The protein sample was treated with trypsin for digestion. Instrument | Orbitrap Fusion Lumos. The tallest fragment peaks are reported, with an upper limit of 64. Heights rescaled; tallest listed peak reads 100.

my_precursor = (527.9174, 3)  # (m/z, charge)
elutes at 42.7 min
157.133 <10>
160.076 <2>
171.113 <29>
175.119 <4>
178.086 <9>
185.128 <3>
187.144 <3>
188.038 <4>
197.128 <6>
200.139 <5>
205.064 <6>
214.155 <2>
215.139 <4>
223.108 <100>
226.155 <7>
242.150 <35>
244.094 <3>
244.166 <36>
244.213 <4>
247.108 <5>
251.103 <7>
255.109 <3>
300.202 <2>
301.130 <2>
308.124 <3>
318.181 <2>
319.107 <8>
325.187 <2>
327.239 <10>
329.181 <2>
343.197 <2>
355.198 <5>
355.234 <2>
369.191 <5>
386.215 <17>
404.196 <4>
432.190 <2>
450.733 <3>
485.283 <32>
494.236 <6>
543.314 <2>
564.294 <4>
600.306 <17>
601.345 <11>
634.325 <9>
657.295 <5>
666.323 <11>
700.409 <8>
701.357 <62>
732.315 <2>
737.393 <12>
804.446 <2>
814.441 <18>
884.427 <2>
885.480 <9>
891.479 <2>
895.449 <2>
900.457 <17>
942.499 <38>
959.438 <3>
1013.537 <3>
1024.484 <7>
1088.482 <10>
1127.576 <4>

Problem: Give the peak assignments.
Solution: 223.108: a2, 226.155: y2-H2O, 244.166: y2, 251.103: b2, 308.124: b3, 319.107: int(GM[Oxidation]N), 355.198: y3-H2O, 432.190: int(GM[Oxidation]NI), 450.733: y8^2, 543.314: y5, 564.294: y10^2, 634.325: y12-CH4SO^2, 666.323: y12^2, 737.393: y7, 900.457: y8, 1013.537: y9, 1127.576: y10

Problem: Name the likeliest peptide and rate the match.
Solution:
1. SYGM[Oxidation]NIYHGGIEPK	99%
Apparently also in the isolation window: IGAITDVPNR, charge 2, m/z 528.30; its peaks: 171.113: b2, 175.119: y1, 242.150: b3, 355.234: b4, 386.215: y3, 485.283: y4, 600.306: y5, 701.357: y6, 814.441: y7, 885.480: y8, 942.499: y9